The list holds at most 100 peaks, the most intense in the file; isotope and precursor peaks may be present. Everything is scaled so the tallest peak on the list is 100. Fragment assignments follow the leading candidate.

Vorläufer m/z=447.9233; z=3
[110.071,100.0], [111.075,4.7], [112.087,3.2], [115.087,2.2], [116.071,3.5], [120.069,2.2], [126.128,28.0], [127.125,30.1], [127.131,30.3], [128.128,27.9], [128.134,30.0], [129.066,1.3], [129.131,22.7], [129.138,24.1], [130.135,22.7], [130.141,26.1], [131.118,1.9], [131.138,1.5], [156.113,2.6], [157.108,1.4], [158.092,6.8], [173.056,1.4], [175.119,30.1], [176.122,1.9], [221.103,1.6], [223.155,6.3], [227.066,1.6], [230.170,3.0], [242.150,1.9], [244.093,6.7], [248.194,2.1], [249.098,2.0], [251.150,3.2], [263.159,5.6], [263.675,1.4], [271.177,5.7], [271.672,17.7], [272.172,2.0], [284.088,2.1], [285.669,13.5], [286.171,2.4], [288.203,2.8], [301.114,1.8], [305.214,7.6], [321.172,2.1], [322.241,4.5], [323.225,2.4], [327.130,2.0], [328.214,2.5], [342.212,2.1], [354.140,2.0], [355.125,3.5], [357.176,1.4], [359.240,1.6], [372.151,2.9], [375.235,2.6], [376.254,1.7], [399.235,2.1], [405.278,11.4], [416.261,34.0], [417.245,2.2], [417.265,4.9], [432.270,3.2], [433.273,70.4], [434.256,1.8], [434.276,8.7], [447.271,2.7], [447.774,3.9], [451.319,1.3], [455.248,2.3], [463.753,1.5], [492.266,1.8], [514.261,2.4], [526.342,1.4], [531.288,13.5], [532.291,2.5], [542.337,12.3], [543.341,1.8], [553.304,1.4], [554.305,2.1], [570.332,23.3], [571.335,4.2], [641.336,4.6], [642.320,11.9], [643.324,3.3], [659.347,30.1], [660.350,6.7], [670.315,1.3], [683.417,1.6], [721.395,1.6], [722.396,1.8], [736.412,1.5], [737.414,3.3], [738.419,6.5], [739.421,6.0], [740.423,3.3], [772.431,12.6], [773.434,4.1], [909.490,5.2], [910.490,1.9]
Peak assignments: 175.119 y1+ +R, 288.203 y2+ +L, 359.240 y3+ +A, 416.261 y4+ +G, 531.288 y5+ +D, 659.347 y6+ +Q, 772.431 y7+ +I, 909.490 y8+ +H, 455.248 y8++, 433.273 b1+ +(tmtpro)-Q, 570.332 b2+ +H, 285.669 b2++, 683.417 b3+ +I, 342.212 b3++, 463.753 b5++ +QD, 492.266 b6++ +G, 157.108 y1-H2O+, 158.092 y1-NH3+, 271.177 y2-NH3+, 399.235 y4-NH3+, 514.261 y5-NH3+, 641.336 y6-H2O+, 642.320 y6-NH3+, 321.172 y6-H2O++, 553.304 b2-NH3+, 405.278 a1+, 542.337 a2+, 129.066 int GA, 173.056 int DG, 223.155 int HI-CO, 242.150 int IQ, 244.093 int QD, 251.150 int HI, 301.114 int QDG, 357.176 int IQD, 372.151 int QDGA, 110.071 Imm-H, 112.087 Imm-R-NH3, 305.214 tag ion, 126.128 reporter ion, 127.125 reporter ion, 127.131 reporter ion, 128.128 reporter ion, 128.134 reporter ion, 129.131 reporter ion, 129.138 reporter ion, 130.135 reporter ion, 130.141 reporter ion, 131.138 reporter ion, 111.075 Imm-H iso1, 176.122 y1+ iso1, 286.171 b2++ iso1, 417.265 y4+ iso1, 434.276 b1+ iso1, 532.291 y5+ iso1, 543.341 a2+ iso1, 571.335 b2+ iso1, 643.324 y6-NH3+ iso1, 660.350 y6+ iso1, 773.434 y7+ iso1, 910.490 y8+ iso1
Best candidate: (tmtpro)-QHIQDGALR - 99%
Modified residues: a TMTpro tag on the N-terminus | Chemical formula: C51[13C]7H97N17[15N]2O17 | Calculated mass: 1340.7485 Da | Error: -0.3 ppm | Matched intensity: 86% | Bonds covered: 8 of 8 | Source protein: Mannosyl-oligosaccharide glucosidase (MOGS, Q13724) | Order not shown by the fragments: none

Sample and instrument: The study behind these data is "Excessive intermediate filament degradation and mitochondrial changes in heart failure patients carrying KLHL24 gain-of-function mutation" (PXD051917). The analysed material came from Homo sapiens. The peptides result from digestion with trypsin. Data were collected with HCD fragmentation on Orbitrap Exploris 480.